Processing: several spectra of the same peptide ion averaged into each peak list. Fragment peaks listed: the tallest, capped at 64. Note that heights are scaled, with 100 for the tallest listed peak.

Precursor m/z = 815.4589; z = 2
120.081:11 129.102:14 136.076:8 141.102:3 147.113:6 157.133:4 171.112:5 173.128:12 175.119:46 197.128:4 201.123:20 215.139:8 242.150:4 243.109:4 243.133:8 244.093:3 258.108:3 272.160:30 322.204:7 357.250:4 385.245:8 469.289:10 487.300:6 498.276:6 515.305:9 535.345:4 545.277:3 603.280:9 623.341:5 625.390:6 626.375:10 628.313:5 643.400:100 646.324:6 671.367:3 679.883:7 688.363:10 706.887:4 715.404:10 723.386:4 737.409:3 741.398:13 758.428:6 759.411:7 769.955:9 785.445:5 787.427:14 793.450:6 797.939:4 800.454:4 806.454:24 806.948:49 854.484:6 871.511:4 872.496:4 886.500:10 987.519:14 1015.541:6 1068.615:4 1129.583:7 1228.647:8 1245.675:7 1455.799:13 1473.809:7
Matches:
- SLAIC[+57.0215]TLLDKPSRR [99%]
PTMs: carbamidomethylation on C5
Explained intensity: 72%
Protein: Hypoxanthine phosphoribosyltransferase (hpt, P0A9M2)
Taxon: Escherichia coli
Order taken from the database: S1-L2, P11-R13
Peak annotations:
175.119,y1
515.305,y4
643.400,y5
758.428,y6
871.511,y7
1245.675,y10
623.341,y10++
679.883,y11++
715.404,y12++
201.123,b2
272.160,b3
385.245,b4
545.277,b5
646.324,b6
759.411,b7
872.496,b8
987.519,b9
1455.799,b13
498.276,y4-NH3
625.390,y5-H2O
626.375,y5-NH3
1068.615,y9-NH3
1228.647,y10-NH3
671.367,y11-NH3++
706.887,y12-NH3++
628.313,b6-H2O
741.398,b7-H2O
854.484,b8-H2O
173.128,a2
357.250,a4
806.454,prec-H2O++
806.948,prec-NH3++
197.128,internal-TL-H2O
215.139,internal-TL
469.289,internal-KPSR

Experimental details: Organism of origin: Escherichia coli. For these spectra the fragmentation method was HCD.